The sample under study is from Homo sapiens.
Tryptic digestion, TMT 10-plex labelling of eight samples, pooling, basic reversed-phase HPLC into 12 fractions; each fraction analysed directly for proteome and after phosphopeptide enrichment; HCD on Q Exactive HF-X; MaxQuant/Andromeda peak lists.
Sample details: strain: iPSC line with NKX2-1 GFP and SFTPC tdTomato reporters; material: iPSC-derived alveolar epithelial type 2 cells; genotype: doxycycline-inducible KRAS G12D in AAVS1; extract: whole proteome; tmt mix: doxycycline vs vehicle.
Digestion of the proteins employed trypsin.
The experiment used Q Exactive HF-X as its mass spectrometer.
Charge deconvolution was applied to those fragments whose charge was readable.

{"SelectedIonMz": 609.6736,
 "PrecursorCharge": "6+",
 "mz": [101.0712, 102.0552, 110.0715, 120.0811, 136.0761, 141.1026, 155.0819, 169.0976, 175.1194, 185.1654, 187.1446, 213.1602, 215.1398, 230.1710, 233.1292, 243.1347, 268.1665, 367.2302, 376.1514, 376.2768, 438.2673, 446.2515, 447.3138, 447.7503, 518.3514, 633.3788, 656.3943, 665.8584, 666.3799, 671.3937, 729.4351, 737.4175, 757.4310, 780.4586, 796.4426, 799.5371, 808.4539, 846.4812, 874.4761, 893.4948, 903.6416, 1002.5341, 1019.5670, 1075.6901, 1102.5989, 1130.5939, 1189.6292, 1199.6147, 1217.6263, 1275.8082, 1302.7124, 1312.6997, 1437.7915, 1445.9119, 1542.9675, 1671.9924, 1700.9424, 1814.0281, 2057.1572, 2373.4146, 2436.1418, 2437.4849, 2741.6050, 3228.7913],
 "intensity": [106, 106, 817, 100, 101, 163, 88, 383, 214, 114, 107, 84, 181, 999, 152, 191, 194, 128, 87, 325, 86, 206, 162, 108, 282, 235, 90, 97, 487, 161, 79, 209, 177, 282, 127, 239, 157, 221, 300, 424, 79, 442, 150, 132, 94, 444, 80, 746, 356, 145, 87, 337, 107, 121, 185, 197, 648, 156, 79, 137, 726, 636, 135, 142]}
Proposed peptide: [TMT6plex]-HALDAHQQSIPAVLEIPSK[TMT6plex]EHPYDAAK[TMT6plex] (very high)
PTMs: a TMT 6/10/11-plex tag on the N-terminus, a TMT 6/10/11-plex tag on K19 and a TMT 6/10/11-plex tag on K27
Monoisotopic mass: 3651.9982 Da
Mass error: -0.1 ppm
Matched intensity: 69%
Backbone bonds with an ion: 17 of 26
Protein: V-type proton ATPase subunit F (ATP6V1F, Q16864)
Location: 76-102
Organism: Homo sapiens
Residues whose order the peaks leave open: L3-D4, P11-E15, P17-H21
Labelled peaks:
- imm. Q, 101.07
- imm. E, 102.06
- imm. H, 110.07
- imm. Y, 136.08
- internal PA-CO, 141.10
- internal PA, 169.10
- internal VL-CO, 185.17
- internal VL, 213.16
- internal LE-CO, 215.14
- cleaved tag, 230.17
- internal LE, 243.13
- internal PAV, 268.17
- b1, 367.23
- internal PYD, 376.15
- y1, 376.28
- b2, 438.27
- y2, 447.31
- y3, 518.35
- y4, 633.38
- b10++, 665.86
- b4, 666.38
- internal PSK[TMT6plex]E, 671.39
- b5, 737.42
- y5, 796.44
- internal PSK[TMT6plex]EH, 808.45
- a6, 846.48
- b6, 874.48
- y6, 893.49
- b7, 1002.53
- y14-H2O++, 1019.57
- a8, 1102.60
- b8, 1130.59
- a9, 1189.63
- b9-H2O, 1199.61
- b9, 1217.63
- b10-H2O, 1312.70
- y11, 1700.94
- y12, 1814.03